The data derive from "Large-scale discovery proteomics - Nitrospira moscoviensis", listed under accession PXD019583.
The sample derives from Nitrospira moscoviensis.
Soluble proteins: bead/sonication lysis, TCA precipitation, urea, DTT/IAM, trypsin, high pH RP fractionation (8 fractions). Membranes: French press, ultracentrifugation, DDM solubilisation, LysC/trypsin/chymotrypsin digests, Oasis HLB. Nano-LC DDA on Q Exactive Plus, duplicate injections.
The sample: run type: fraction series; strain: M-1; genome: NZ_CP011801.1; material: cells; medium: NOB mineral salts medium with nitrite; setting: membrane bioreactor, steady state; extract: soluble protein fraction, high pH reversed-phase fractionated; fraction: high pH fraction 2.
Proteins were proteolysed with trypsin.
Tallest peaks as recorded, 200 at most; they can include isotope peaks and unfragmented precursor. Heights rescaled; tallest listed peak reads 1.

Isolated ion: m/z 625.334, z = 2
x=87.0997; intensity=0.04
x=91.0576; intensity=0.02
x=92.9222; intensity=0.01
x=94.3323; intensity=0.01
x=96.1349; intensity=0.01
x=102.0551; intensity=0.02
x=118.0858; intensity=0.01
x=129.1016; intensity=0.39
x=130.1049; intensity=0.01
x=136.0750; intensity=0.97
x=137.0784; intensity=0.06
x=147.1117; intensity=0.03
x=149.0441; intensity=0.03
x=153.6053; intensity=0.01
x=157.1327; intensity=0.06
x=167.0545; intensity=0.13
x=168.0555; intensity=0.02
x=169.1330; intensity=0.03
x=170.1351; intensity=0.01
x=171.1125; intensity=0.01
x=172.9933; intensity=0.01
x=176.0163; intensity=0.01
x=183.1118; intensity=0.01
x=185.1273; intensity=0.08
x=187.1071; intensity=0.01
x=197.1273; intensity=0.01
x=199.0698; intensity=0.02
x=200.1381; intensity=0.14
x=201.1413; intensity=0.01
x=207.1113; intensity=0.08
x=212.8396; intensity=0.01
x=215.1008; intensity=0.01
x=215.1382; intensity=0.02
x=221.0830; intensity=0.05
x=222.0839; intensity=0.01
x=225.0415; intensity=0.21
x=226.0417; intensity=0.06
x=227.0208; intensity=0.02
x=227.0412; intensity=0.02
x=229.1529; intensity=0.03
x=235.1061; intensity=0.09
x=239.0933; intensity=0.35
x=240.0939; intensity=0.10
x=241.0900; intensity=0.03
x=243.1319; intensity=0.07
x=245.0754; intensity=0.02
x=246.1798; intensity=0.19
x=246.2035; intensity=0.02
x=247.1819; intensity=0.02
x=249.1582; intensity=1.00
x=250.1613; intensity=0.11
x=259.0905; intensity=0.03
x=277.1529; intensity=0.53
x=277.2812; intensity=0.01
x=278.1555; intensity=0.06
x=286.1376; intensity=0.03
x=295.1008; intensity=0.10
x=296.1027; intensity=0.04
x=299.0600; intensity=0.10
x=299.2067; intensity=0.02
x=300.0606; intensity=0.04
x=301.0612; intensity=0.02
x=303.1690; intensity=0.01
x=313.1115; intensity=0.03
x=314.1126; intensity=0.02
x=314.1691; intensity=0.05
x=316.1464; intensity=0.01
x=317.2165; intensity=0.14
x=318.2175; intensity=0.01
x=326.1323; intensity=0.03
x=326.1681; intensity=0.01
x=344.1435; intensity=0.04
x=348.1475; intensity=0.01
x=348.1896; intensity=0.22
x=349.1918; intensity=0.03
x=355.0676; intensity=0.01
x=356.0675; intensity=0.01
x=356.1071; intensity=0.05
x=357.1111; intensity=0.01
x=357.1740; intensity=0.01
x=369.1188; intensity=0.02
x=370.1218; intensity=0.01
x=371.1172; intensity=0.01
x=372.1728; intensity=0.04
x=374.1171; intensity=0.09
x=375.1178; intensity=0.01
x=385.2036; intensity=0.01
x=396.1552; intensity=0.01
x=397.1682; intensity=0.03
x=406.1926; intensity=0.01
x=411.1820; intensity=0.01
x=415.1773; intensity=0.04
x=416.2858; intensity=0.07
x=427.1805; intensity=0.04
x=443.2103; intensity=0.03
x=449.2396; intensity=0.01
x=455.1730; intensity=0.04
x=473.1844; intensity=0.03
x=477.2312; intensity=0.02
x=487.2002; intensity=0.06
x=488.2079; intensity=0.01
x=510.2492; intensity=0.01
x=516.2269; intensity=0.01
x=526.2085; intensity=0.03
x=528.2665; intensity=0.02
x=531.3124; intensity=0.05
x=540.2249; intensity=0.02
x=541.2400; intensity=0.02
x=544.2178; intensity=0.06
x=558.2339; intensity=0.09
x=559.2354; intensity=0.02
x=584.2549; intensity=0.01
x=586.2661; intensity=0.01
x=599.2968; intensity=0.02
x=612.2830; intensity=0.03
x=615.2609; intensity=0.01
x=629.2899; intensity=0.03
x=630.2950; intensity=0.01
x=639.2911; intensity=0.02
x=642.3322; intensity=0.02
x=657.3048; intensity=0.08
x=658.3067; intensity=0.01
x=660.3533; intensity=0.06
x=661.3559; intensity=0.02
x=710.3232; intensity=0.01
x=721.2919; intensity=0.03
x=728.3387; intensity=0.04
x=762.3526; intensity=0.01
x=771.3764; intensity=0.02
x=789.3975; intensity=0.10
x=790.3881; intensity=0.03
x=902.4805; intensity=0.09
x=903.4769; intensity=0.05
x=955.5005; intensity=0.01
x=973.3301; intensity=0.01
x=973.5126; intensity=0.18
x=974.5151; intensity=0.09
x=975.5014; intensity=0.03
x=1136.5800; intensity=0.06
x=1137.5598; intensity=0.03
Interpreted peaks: y1 at 118.0858 | y2 at 246.1798 | y3 at 317.2165 | y4 at 416.2858 | y5 at 531.3124 | y6 at 660.3533 | y7 at 789.3975 | y8 at 902.4805 | y9 at 973.5126 | y10 at 1136.5800 | b2 at 277.1529 | b3 at 348.1896 | y2-NH3 at 229.1529 | y3-H2O at 299.2067 | y7-H2O at 771.3764 | y9-H2O at 955.5005 | a2 at 249.1582 | int. AL-CO at 157.1327 | int. VA at 171.1125 | int. AL at 185.1273 | int. DV-CO at 187.1071 | int. AK at 200.1381 | int. YA-CO at 207.1113 | int. DV at 215.1008 | int. LE-CO at 215.1382 | int. YA at 235.1061 | int. LE at 243.1319 | int. ED at 245.0754 | int. EE at 259.0905 | int. DVA at 286.1376 | int. ALE at 314.1691 | int. EDV-H2O at 326.1323 | int. EDV at 344.1435 | int. EED-H2O at 356.1071 | int. LEE at 372.1728 | int. EED at 374.1171 | int. EDVA at 415.1773 | int. ALEE at 443.2103 | int. EEDV at 473.1844 | int. YALE at 477.2312 | int. LEED at 487.2002 | imm. E at 102.0551 | imm. Y at 136.0750 | imm. Y isotope at 137.0784 | int. AK isotope at 201.1413 | y2 isotope at 247.1819 | a2 isotope at 250.1613 | b2 isotope at 278.1555 | y3 isotope at 318.2175 | b3 isotope at 349.1918 | int. EED-H2O isotope at 357.1111 | int. EED isotope at 375.1178 | int. LEED isotope at 488.2079 | y6 isotope at 661.3559 | y8 isotope at 903.4769 | y9 isotope at 974.5151
Candidates:
#1 IYALEEDVAKV: 0.99
Intensity explained: 64%; Bonds covered: 10 of 10; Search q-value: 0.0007; Protein match: Plastocyanin-like domain-containing protein (NITMOv2_3660, A0A0K2GHG0); Residues whose order the peaks leave open: none